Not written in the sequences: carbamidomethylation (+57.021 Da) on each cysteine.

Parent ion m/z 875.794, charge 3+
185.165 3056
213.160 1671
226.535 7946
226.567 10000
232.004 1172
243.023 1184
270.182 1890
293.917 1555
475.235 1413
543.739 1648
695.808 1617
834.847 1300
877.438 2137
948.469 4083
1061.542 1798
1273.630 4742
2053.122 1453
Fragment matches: 948.469: y7; 1061.542: y8 +L; 1273.630: y10 +PD; 213.160: b2 +VI; 270.182: b3 +G; 185.165: a2
Best candidate: VIGVTPLNGEGITTPDLPYYNVHR
Probability: 0.60
Competing matches: none of these (prob. 0.40)
Precursor neutral mass: 2624.360 Da

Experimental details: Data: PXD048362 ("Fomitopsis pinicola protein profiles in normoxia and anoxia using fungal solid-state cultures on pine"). This one is from Fomitopsis pinicola. The peptides come from proteins digested with trypsin. The measurements were made on Orbitrap Exploris 480.